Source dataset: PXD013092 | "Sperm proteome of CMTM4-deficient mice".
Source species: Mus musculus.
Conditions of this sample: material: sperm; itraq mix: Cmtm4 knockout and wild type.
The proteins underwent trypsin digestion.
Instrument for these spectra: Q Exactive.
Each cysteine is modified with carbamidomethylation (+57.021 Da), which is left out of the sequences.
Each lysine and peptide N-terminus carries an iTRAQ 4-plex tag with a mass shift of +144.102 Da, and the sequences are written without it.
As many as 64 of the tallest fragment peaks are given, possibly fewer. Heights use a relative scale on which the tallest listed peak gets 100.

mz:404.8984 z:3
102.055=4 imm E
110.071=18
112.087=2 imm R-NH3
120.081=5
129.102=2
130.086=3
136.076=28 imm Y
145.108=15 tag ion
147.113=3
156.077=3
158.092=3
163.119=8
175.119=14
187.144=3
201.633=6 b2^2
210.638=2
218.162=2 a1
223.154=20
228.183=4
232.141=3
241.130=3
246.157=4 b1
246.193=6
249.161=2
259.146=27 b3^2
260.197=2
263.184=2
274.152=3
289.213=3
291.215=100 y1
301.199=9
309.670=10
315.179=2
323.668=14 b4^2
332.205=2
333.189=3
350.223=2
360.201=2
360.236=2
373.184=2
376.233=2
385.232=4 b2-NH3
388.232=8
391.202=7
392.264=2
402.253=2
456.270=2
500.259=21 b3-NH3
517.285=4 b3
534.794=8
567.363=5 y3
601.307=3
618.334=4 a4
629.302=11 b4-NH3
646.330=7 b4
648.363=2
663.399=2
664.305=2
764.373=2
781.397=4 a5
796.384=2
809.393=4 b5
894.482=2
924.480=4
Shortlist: {"TRDEYIK": "99%"}
Modified residues: only the fixed ones
Molecular formula: C48[13C]6H89N13[15N]2O16
Monoisotopic mass: 1211.6754 Da
Precursor error: -1.6 ppm
Bond coverage: 6 of 6
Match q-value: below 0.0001
Species: Mus musculus
Neutral mass: 1211.673 Da
Order not shown by the fragments: none